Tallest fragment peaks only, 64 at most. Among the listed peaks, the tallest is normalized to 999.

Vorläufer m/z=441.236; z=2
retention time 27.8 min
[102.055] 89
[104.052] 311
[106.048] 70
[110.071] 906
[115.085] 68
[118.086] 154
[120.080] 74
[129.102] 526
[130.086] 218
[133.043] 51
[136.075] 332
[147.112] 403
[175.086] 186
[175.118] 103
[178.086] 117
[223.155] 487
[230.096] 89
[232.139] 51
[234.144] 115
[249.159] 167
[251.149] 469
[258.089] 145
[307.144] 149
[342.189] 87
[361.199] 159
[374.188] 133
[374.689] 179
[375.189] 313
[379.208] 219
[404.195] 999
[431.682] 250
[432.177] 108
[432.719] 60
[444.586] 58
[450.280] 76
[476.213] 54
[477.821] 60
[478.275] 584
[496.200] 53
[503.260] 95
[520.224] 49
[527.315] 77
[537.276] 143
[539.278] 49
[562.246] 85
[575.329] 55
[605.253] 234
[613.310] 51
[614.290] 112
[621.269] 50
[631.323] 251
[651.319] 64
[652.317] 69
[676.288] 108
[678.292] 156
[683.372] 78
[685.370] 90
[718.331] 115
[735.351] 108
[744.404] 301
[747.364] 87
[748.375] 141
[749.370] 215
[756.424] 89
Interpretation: HLQVPC[Carbamidomethyl]K
Assignment confidence: 99%
Next best: none
Elemental formula: C38H64N12O10S
Share of listed intensity explained: 57%
Source protein: LRRN4 C-terminal-like protein (LRRN4CL, Q8ND94)
Residues: 55-61
Peaks accounted for: 110.071 is immonium H, 129.102 is y1-H2O, 130.086 is y1-NH3, 133.043 is immonium C(cam), 147.112 is y1, 223.155 is a2, 230.096 is PC[Carbamidomethyl]-CO internal, 251.149 is b2, 258.089 is PC[Carbamidomethyl] internal, 307.144 is y2, 361.199 is b3-H2O, 379.208 is b3, 404.195 is y3, 432.719 is prec-NH3 2+, 450.280 is a4, 478.275 is b4, 503.260 is y4, 575.329 is b5, 614.290 is y5-NH3, 631.323 is y5, 718.331 is b6-NH3, 735.351 is b6, 744.404 is y6

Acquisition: The sample was obtained from Homo sapiens. The proteins had been digested by trypsin. Fragmentation mode: HCD.